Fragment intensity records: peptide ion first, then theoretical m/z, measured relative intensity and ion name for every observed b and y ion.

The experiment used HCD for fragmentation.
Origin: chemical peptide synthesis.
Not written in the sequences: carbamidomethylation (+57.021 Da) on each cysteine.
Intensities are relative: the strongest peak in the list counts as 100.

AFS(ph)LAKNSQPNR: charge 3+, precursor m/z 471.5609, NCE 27
#1 175.119   7 <y(1)+>
#2 193.611   10 <y(3)++>
#3 219.113   20 <b(2)+>
#4 289.162   3 <y(2)+>
#5 386.111   7 <b(3)+>
#6 386.215   100 <y(3)+>
#7 422.225   15 <y(7)++>
#8 457.744   33 <y(8)++>
#9 514.273   22 <y(4)+>
#10 597.785   28 <y(10)++>
#11 601.305   16 <y(5)+>
#12 671.319   3 <y(11)++>
#13 698.327   4 <b(6)+>
#14 715.348   19 <y(6)+>
#15 843.443   6 <y(7)+>
#16 914.480   2 <y(8)+>

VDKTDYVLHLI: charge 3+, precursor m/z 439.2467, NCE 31
#1 132.102   100 <y(1)+>
#2 215.103   8 <b(2)+>
#3 245.186   21 <y(2)+>
#4 280.140   6 <b(5)++>
#5 343.198   5 <b(3)+>
#6 361.671   4 <b(6)++>
#7 382.245   54 <y(3)+>
#8 444.245   4 <b(4)+>
#9 495.329   53 <y(4)+>
#10 551.319   15 <y(9)++>
#11 559.272   25 <b(5)+>
#12 594.397   23 <y(5)+>
#13 608.832   34 <y(10)++>
#14 722.336   34 <b(6)+>
#15 757.461   12 <y(6)+>
#16 872.488   12 <y(7)+>
#17 934.488   8 <b(8)+>
#18 973.535   29 <y(8)+>

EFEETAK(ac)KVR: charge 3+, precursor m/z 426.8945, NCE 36
#1 175.119   50 <y(1)+>
#2 274.187   52 <y(2)+>
#3 277.118   8 <b(2)+>
#4 286.698   34 <y(4)++>
#5 322.216   38 <y(5)++>
#6 372.740   38 <y(6)++>
#7 402.282   100 <y(3)+>
#8 437.261   6 <y(7)++>
#9 501.783   7 <y(8)++>
#10 572.388   79 <y(4)+>
#11 643.425   65 <y(5)+>
#12 744.473   55 <y(6)+>
#13 873.515   12 <y(7)+>

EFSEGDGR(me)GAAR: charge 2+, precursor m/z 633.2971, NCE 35
#1 175.119   23 <y(1)+>
#2 246.156   3 <y(2)+>
#3 277.118   7 <b(2)+>
#4 301.180   100 <y(6)++>
#5 317.193   1 <y(3)+>
#6 364.150   1 <b(3)+>
#7 374.215   18 <y(4)+>
#8 387.204   24 <y(8)++>
#9 451.726   1 <y(9)++>
#10 495.242   6 <y(10)++>
#11 568.776   25 <y(11)++>
#12 601.353   2 <y(6)+>
#13 1020.438   1 <b(10)+>
#14 1091.475   9 <b(11)+>

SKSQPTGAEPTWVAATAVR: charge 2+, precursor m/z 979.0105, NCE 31
#1 175.119   9 <y(1)+>
#2 216.134   20 <b(2)+>
#3 274.187   2 <y(2)+>
#4 303.166   7 <b(3)+>
#5 345.224   3 <y(3)+>
#6 431.225   23 <b(4)+>
#7 446.272   4 <y(4)+>
#8 517.309   7 <y(5)+>
#9 528.278   2 <b(5)+>
#10 536.301   2 <y(10)++>
#11 588.346   15 <y(6)+>
#12 629.325   4 <b(6)+>
#13 686.347   2 <b(7)+>
#14 687.415   9 <y(7)+>
#15 757.384   6 <b(8)+>
#16 763.902   23 <y(15)++>
#17 827.931   2 <y(16)++>
#18 873.494   7 <y(8)+>
#19 886.427   12 <b(9)+>
#20 935.495   6 <y(18)++>
#21 974.542   4 <y(9)+>
#22 1071.595   79 <y(10)+>
#23 1200.637   25 <y(11)+>
#24 1270.606   2 <b(12)+>
#25 1271.674   10 <y(12)+>
#26 1328.696   22 <y(13)+>
#27 1429.743   13 <y(14)+>
#28 1526.796   100 <y(15)+>
#29 1654.855   2 <y(16)+>
#30 1741.887   6 <y(17)+>

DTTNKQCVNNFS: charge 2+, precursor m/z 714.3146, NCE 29
#1 106.050   6 <y(1)+>
#2 217.082   40 <b(2)+>
#3 253.118   67 <y(2)+>
#4 318.130   6 <b(3)+>
#5 367.161   10 <y(3)+>
#6 424.682   10 <b(7)++>
#7 432.173   11 <b(4)+>
#8 474.216   10 <b(8)++>
#9 481.204   15 <y(4)+>
#10 531.238   28 <b(9)++>
#11 555.753   2 <y(9)++>
#12 560.267   15 <b(5)+>
#13 588.259   83 <b(10)++>
#14 661.793   100 <b(11)++>
#15 688.326   45 <b(6)+>
#16 740.303   3 <y(6)+>
#17 848.357   39 <b(7)+>
#18 868.362   3 <y(7)+>
#19 947.425   51 <b(8)+>
#20 996.457   11 <y(8)+>
#21 1061.468   26 <b(9)+>
#22 1110.500   9 <y(9)+>
#23 1175.511   38 <b(10)+>
#24 1211.547   6 <y(10)+>

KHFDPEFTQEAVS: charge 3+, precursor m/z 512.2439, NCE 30
#1 106.050   59 <y(1)+>
#2 205.118   19 <y(2)+>
#3 264.632   2 <b(4)++>
#4 266.161   6 <b(2)+>
#5 377.680   2 <b(6)++>
#6 413.230   7 <b(3)+>
#7 451.214   5 <b(7)++>
#8 501.738   14 <b(8)++>
#9 528.257   26 <b(4)+>
#10 565.767   44 <b(9)++>
#11 630.288   100 <b(10)++>
#12 665.807   60 <b(11)++>
#13 715.341   11 <b(12)++>
#14 754.352   10 <b(6)+>
#15 901.420   13 <b(7)+>
#16 1002.468   12 <b(8)+>
#17 1130.526   5 <b(9)+>
#18 1259.569   1 <b(10)+>
#19 1330.606   3 <b(11)+>

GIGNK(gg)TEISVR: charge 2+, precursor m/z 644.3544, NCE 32
#1 171.113   13 <b(2)+>
#2 175.119   16 <y(1)+>
#3 228.134   5 <b(3)+>
#4 274.187   5 <y(2)+>
#5 361.219   39 <y(3)+>
#6 473.769   17 <y(7)++>
#7 474.303   26 <y(4)+>
#8 530.791   15 <y(8)++>
#9 559.302   20 <y(9)++>
#10 584.315   6 <b(5)+>
#11 603.346   33 <y(5)+>
#12 615.844   11 <y(10)++>
#13 685.363   3 <b(6)+>
#14 704.394   100 <y(6)+>
#15 946.532   23 <y(7)+>
#16 1060.575   9 <y(8)+>
#17 1117.596   40 <y(9)+>

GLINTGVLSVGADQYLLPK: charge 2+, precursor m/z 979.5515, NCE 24
#1 147.113   4 <y(1)+>
#2 171.113   3 <b(2)+>
#3 244.166   100 <y(2)+>
#4 284.197   10 <b(3)+>
#5 357.250   30 <y(3)+>
#6 398.240   6 <b(4)+>
#7 470.334   7 <y(4)+>
#8 499.287   13 <b(5)+>
#9 556.309   6 <b(6)+>
#10 633.397   5 <y(5)+>
#11 655.377   23 <b(7)+>
#12 761.456   7 <y(6)+>
#13 768.461   15 <b(8)+>
#14 780.935   1 <y(15)++>
#15 837.957   3 <y(16)++>
#16 855.493   6 <b(9)+>
#17 876.483   9 <y(7)+>
#18 894.499   3 <y(17)++>
#19 947.520   14 <y(8)+>
#20 954.562   7 <b(10)+>
#21 1004.541   88 <y(9)+>
#22 1011.583   2 <b(11)+>
#23 1082.620   2 <b(12)+>
#24 1103.609   27 <y(10)+>
#25 1190.642   62 <y(11)+>
#26 1197.647   1 <b(13)+>
#27 1303.726   62 <y(12)+>
#28 1402.794   10 <y(13)+>
#29 1459.816   23 <y(14)+>
#30 1488.769   2 <b(15)+>
#31 1560.863   9 <y(15)+>
#32 1601.853   4 <b(16)+>
#33 1674.906   5 <y(16)+>
#34 1714.937   7 <b(17)+>